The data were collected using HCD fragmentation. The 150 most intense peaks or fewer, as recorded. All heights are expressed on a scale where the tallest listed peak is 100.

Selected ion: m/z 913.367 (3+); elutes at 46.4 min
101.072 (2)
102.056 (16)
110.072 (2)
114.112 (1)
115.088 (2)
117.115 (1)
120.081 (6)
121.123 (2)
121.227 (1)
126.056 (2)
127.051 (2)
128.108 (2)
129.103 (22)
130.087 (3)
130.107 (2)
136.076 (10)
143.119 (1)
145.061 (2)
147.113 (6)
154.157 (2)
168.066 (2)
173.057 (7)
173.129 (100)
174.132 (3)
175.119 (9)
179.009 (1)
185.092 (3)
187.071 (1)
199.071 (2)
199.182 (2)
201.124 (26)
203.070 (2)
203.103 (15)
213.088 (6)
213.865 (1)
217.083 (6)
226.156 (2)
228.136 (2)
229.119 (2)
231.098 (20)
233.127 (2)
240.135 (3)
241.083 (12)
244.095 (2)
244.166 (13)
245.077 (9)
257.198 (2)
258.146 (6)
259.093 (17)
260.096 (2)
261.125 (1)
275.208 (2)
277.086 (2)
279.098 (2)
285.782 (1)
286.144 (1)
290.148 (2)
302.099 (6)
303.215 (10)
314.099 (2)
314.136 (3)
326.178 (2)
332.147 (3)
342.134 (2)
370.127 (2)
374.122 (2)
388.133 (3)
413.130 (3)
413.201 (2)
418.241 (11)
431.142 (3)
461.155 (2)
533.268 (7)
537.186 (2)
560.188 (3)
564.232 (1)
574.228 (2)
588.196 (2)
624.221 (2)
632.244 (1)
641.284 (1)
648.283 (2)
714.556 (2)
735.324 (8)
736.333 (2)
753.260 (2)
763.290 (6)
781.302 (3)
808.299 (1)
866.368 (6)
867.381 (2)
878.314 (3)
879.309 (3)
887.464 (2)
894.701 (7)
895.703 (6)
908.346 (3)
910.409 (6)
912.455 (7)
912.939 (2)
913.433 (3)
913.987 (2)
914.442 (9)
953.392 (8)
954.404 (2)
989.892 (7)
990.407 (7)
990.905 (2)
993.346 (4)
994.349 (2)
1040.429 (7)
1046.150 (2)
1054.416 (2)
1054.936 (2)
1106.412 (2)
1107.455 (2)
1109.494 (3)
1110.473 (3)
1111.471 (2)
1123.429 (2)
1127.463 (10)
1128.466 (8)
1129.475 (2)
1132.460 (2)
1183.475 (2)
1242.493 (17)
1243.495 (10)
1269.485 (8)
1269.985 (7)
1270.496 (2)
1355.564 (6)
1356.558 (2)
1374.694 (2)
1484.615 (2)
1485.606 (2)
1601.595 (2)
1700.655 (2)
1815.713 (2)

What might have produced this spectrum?
SIGDEEEYDTDEIDSSSMSDDDRK, 0.99

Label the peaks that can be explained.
[(147.11, "y1"), (303.22, "y2"), (418.24, "y3"), (533.27, "y4"), (648.28, "y5"), (735.32, "y6"), (866.37, "y7"), (953.39, "y8"), (1040.43, "y9"), (1127.46, "y10"), (564.23, "y10²⁺"), (1242.49, "y11"), (1355.56, "y12"), (1484.62, "y13"), (1815.71, "y16"), (908.35, "y16²⁺"), (989.89, "y17²⁺"), (1054.42, "y18²⁺"), (1183.48, "y20²⁺"), (1269.49, "y22²⁺"), (201.12, "b2"), (258.15, "b3"), (129.10, "y1-H2O"), (130.09, "y1-NH3"), (240.14, "b3-H2O"), (173.13, "a2"), (145.06, "internal GD-CO"), (173.06, "internal GD"), (199.07, "internal DT-H2O"), (217.08, "internal DT"), (229.12, "internal ID"), (231.10, "internal EE-CO"), (241.08, "internal EE-H2O"), (245.08, "internal DE"), (259.09, "internal EE"), (279.10, "internal YD"), (302.10, "internal GDE"), (370.13, "internal EEE-H2O"), (374.12, "internal DEE"), (388.13, "internal EEE"), (431.14, "internal GDEE"), (461.16, "internal DTDE"), (537.19, "internal EEYD"), (102.06, "imm(E)"), (136.08, "imm(Y)"), (130.11, "y1-H2O+i"), (174.13, "a2+i"), (260.10, "internal EE+i"), (736.33, "y6+i"), (954.40, "y8+i"), (1128.47, "y10+i"), (1129.48, "y10+2i"), (1243.50, "y11+i"), (1269.99, "y22²⁺+i"), (1270.50, "y22²⁺+2i"), (1356.56, "y12+i"), (1485.61, "y13+i")]

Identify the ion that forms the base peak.
m/z 173.129 = a2; the first 2 residues (SI), charge 1+, minus CO.

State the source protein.
TBC1 domain family member 23 (TBC1D23, Q9NUY8), residues 553 to 576.